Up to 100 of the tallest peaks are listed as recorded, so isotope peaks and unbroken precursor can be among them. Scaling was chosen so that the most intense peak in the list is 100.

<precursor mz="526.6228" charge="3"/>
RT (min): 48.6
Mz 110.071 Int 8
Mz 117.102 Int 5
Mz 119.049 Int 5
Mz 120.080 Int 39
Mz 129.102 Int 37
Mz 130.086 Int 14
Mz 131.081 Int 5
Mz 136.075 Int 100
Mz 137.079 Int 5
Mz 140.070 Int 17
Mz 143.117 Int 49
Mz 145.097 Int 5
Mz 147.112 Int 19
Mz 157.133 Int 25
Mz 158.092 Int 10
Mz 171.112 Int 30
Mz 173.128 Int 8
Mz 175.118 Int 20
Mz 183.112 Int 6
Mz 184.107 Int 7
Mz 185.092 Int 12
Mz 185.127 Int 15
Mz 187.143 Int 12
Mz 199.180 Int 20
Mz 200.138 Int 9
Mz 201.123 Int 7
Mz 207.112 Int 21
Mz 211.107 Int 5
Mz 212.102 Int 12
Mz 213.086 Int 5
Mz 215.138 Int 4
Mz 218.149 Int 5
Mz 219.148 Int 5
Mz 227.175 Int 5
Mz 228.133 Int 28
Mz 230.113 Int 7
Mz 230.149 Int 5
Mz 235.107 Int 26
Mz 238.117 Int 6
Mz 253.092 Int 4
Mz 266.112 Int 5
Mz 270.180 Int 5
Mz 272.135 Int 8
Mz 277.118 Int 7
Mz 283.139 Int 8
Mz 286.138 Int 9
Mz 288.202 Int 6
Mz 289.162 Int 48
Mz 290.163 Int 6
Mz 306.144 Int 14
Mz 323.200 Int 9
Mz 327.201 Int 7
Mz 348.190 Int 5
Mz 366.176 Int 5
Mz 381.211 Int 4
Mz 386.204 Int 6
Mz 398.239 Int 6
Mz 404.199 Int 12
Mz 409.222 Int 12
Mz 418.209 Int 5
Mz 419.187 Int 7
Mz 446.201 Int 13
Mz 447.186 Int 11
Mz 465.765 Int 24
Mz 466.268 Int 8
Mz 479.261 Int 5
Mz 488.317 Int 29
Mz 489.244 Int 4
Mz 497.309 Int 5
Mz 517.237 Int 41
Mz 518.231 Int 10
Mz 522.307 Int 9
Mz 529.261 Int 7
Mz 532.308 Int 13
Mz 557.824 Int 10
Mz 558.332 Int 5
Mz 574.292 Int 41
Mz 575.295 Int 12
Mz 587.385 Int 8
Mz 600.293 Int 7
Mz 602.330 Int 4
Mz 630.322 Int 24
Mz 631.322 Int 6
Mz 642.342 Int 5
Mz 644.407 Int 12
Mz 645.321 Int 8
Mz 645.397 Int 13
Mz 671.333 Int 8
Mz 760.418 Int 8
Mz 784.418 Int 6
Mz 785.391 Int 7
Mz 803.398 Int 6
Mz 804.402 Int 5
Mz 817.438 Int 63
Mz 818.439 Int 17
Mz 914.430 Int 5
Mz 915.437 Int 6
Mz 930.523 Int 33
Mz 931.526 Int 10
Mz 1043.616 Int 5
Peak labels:
ion	m/z
y1-H2O	129.102
y1-NH3	130.086
Imm-Y	136.075
Imm-Y iso1	137.079
y3 2+	145.097
y1	147.112
y2-H2O	200.138
y2-NH3	201.123
b2-H2O	212.102
b2-NH3	213.086
y2	218.149
b2	230.113
b3-H2O	283.139
int IGD	286.138
int AYA	306.144
y6 2+	323.200
int YAI	348.190
y4-H2O	386.204
y8 2+	409.222
b4-H2O	446.201
b4-NH3	447.186
y9 2+	465.765
y9 2+ iso1	466.268
b5-H2O	517.237
y10 2+	522.307
y5	532.308
y11 2+	557.824
b6-H2O	630.322
b6-H2O iso1	631.322
y6	645.397
y7	760.418
y8	817.438
y8 iso1	818.439
y9	930.523
y9 iso1	931.526
y10	1043.616
Interpretation: QTAYAIIGDLKDAAK
P(correct): 0.99
Other possibilities: n/a
Mods: none
Precursor error: +0.3 ppm
Intensity explained: 45%
Backbone bonds with an ion: 11 of 14
Protein match: Carbamate kinase (PHATRDRAFT_24238, B7GEM7)
Measured neutral mass: 1576.847 Da
Residues the ladder does not order: Q1-T2, A3-Y4, K11-D12
Likely also present: LLDHIENTGVSLIR (3+, m/z 527.30): y1 175.118, b2 227.175, y2 288.202, b4 479.261, y4 488.317, y5 587.385, y6 644.407

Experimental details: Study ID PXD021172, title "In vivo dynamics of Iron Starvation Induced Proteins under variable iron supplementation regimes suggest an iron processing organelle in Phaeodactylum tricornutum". This one is from Phaeodactylum tricornutum. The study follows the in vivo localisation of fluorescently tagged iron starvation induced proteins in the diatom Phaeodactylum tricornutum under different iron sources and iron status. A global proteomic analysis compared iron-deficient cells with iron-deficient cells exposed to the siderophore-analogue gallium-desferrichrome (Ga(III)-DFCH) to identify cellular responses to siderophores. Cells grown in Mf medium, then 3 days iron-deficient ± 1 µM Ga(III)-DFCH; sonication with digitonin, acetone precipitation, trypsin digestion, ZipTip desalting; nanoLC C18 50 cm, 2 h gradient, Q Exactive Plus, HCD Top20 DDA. Experimental condition: material: cells. Protease used: trypsin. Measurements were performed with Q Exactive Plus as the instrument.